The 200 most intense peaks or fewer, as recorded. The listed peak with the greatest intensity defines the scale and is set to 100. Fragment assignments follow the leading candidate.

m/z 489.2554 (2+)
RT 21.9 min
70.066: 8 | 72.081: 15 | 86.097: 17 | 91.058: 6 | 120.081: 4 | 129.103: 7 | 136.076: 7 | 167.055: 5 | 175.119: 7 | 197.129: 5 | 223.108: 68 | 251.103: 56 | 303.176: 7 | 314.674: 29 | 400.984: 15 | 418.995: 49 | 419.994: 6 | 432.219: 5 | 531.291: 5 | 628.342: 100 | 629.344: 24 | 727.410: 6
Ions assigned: immonium P (70.066), immonium V (72.081), immonium Y (136.076), y1 (175.119), VP internal (197.129), a2 (223.108), b2 (251.103), y2 (303.176), y5++ (314.674), y3 (432.219), y4 (531.291), y5 (628.342), y5 iso1 (629.344), y6 (727.410)
Match: SYVPVEQR [very strong, 99%]
Modified residues: none
Calculated mass: 976.4978 Da
Mass error: -1.6 ppm
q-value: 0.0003

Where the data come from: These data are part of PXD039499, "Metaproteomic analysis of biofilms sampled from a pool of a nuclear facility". Sample conditions: organism: biofilm bacterial community (Sphingomonas, Caulobacter, Acidovorax); material: biofilm scraped from pool wall; setting: storage pool for radioactive materials in a nuclear facility. Digest: trypsin. Note that the instrument was Q Exactive HF.